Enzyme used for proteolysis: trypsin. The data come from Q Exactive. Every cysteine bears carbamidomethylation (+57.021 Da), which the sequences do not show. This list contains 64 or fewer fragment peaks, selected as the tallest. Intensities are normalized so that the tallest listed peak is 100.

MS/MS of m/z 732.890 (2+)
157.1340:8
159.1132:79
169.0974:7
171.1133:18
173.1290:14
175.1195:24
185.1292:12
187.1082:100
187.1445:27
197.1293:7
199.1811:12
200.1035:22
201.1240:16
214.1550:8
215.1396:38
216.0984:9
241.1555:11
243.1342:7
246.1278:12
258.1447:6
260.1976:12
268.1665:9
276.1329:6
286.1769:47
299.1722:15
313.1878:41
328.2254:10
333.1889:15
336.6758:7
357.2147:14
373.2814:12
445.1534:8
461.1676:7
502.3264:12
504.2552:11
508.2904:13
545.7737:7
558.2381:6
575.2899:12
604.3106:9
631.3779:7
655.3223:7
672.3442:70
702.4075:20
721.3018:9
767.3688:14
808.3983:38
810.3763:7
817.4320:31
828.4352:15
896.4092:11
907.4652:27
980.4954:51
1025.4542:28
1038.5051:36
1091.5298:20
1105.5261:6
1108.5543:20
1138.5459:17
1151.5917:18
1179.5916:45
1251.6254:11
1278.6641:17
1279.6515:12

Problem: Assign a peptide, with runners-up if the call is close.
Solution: SVVAQYDAEELLK
Reliability: 99%

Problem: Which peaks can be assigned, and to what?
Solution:
159.1132  a2+
169.0974  b2-H2O+
171.1133  internal VA
187.1082  b2+
200.1035  internal AQ
215.1396  internal EL-CO
243.1342  internal EL
260.1976  y2+
268.1665  b3-H2O+
286.1769  b3+
299.1722  internal VAQ
357.2147  b4+
373.2814  y3+
502.3264  y4+
545.7737  y9-H2O++
702.4075  y6+
817.4320  y7+
980.4954  y8+
1091.5298  y9-NH3+
1108.5543  y9+
1179.5916  y10+
1278.6641  y11+

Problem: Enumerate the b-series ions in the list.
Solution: b2, b3 and b4.

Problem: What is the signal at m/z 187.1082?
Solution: It is b2+ at m/z 187.1082: the first 2 residues (SV), charge 1+.

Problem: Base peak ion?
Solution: m/z 187.1082 represents b2+, namely the first 2 residues (SV), charge 1+.